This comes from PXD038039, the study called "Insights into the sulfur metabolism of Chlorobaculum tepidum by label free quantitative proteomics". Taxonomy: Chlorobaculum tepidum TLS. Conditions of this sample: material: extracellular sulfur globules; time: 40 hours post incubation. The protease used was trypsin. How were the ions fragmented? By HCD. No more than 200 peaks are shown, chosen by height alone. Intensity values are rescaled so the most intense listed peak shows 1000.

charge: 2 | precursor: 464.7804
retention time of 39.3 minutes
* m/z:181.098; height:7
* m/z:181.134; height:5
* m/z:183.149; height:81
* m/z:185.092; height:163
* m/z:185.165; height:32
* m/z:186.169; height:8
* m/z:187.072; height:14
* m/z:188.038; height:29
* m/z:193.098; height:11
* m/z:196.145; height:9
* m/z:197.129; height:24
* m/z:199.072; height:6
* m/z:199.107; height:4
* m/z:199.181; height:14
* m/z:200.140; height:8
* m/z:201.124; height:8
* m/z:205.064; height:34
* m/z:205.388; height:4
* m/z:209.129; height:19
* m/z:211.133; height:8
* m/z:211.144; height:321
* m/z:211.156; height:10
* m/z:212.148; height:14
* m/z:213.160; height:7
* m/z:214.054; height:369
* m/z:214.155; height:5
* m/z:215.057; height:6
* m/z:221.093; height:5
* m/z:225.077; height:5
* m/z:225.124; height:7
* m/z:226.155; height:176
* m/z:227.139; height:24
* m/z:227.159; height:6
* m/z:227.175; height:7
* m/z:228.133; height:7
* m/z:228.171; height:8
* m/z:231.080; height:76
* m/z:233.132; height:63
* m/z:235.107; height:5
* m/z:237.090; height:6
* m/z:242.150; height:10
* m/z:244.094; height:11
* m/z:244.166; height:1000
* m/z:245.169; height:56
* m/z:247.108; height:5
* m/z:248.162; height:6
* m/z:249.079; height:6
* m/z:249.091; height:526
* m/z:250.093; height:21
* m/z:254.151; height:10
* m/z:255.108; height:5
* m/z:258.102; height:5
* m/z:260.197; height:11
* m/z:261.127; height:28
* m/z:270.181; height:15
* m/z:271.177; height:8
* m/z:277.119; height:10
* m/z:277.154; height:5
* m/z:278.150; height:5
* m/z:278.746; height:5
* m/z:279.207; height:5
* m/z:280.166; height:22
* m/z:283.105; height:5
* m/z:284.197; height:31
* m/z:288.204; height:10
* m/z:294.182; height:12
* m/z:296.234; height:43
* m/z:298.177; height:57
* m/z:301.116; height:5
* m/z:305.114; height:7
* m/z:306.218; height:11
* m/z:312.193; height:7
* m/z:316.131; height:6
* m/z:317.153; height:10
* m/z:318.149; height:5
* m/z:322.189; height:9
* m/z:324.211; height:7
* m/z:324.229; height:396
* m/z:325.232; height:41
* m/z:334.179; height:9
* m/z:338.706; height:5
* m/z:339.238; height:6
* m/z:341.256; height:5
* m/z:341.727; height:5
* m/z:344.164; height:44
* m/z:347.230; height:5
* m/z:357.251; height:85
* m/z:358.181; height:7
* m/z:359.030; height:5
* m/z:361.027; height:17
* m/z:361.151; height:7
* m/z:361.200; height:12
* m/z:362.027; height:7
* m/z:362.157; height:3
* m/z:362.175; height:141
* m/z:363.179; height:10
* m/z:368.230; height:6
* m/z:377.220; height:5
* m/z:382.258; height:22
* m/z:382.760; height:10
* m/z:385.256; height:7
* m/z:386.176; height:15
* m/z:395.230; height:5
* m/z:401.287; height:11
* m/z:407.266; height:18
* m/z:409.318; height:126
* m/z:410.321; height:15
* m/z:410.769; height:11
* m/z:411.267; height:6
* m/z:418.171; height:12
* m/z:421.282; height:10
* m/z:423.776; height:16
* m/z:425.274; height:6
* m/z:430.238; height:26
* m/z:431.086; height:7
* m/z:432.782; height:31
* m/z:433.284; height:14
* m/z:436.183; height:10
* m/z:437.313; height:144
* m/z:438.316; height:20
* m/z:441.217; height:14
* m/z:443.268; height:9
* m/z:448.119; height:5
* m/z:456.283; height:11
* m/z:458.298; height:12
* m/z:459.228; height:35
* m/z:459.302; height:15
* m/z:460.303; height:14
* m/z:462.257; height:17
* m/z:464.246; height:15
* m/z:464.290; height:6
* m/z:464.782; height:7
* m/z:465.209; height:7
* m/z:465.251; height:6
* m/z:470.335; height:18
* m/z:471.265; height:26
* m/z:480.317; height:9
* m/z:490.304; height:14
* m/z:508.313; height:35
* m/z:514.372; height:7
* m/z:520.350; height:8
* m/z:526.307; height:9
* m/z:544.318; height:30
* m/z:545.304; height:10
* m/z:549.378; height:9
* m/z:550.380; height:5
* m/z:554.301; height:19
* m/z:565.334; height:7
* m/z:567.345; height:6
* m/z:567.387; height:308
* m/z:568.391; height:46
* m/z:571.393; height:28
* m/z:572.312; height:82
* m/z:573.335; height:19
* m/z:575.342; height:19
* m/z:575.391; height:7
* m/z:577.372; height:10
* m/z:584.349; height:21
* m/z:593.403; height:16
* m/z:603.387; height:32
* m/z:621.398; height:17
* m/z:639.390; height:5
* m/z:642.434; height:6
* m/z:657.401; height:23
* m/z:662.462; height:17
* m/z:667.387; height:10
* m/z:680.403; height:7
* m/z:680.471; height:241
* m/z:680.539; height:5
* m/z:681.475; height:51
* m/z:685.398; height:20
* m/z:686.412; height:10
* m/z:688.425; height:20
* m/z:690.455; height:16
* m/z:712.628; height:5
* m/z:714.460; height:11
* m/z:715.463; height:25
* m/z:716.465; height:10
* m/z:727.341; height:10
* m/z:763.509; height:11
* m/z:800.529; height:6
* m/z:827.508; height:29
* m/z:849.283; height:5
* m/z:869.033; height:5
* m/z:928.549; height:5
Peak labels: [(244.166, "y2 +PK"), (357.251, "y3 +I"), (470.335, "y4 +L"), (567.387, "y5 +P"), (284.197, "y5^2"), (680.471, "y6 +L"), (827.508, "y7 +M[+15.9949]"), (249.091, "b2 +TM[+15.9949]"), (362.175, "b3 +L"), (459.228, "b4 +P"), (572.312, "b5 +L"), (685.398, "b6 +I"), (226.155, "y2-H2O"), (227.139, "y2-NH3"), (339.238, "y3-H2O"), (763.509, "y7-CH4SO"), (185.092, "b2-CH4SO"), (231.080, "b2-H2O"), (298.177, "b3-CH4SO"), (344.164, "b3-H2O"), (395.230, "b4-CH4SO"), (441.217, "b4-H2O"), (508.313, "b5-CH4SO"), (554.301, "b5-H2O"), (621.398, "b6-CH4SO"), (667.387, "b6-H2O"), (221.093, "a2"), (334.179, "a3"), (544.318, "a5"), (657.401, "a6"), (432.782, "p-CH4SO^2"), (464.782, "p^2"), (928.549, "p"), (183.149, "int(LP-CO)"), (199.181, "int(LI-CO)"), (211.144, "int(LP)"), (227.175, "int(LI)"), (233.132, "int(M[+15.9949]L-CO)"), (261.127, "int(M[+15.9949]L)"), (324.229, "int(LPL)"), (358.181, "int(M[+15.9949]LP)"), (421.282, "int(PLIP)"), (437.313, "int(LPLI)"), (471.265, "int(M[+15.9949]LPL)"), (212.148, "int(LP)+i"), (227.159, "y2-H2O+i"), (245.169, "y2+i"), (250.093, "b2+i"), (325.232, "int(LPL)+i"), (363.179, "b3+i"), (433.284, "p-CH4SO^2+i"), (438.316, "int(LPLI)+i"), (568.391, "y5+i"), (681.475, "y6+i")]
Proposed sequence: TM[+15.9949]LPLIPK [almost certain]
Mods: oxidation on M2; Monoisotopic mass: 927.5463 Da; Bond coverage: 6 of 7; Neutral mass: 927.546 Da
Probable co-eluting peptide: AGLLTSPLR (2+), giving b3 242.150, y2 288.204, y3 385.256, b5 456.283, y5 573.335